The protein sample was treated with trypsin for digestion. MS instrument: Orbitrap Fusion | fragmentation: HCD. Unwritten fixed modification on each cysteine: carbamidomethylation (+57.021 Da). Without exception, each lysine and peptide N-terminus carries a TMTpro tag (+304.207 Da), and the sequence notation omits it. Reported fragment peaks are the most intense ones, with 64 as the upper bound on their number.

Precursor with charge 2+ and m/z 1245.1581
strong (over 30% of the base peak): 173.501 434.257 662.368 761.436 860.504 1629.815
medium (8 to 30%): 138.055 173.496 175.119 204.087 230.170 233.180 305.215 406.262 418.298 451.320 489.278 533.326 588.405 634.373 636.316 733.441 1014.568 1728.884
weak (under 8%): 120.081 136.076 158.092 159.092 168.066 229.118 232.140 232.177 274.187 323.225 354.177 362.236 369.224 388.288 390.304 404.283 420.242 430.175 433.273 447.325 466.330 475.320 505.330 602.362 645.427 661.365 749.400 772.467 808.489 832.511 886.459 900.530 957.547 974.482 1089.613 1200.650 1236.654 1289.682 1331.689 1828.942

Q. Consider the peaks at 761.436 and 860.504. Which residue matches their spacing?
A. For a gap of 99.068, the match is valine (V), with residue mass 99.068.

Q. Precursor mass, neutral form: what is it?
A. The value is 2488.302 Da, the product of (m/z − 1.00728) and 2.

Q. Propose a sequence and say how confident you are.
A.
1. EVEVVPSNMWGGQGLLGASVR - high

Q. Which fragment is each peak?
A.
662.368: b(3)
761.436: b(4)
434.257: b(1)
860.504: b(5)
1629.815: y(16)
533.326: b(2)
305.215: tag ion
175.119: y(1)
406.262: a(1)
733.441: a(4)
634.373: a(3)
1728.884: y(17)
1014.568: y(11)
489.278: y(5)
772.467: y(8)
1200.650: y(12)
1331.689: y(13)
602.362: y(6)
832.511: a(5)
505.330: a(2)
1236.654: precursor-NH3 2+
158.092: y(1)-NH3
1289.682: b(9)
229.118: internal-VE
274.187: y(2)
900.530: y(9)
430.175: internal-PSNM
159.092: Imm-W

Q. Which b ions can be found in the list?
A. b1, b2, b3, b4, b5 and b9.

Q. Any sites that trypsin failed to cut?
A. Count: 0.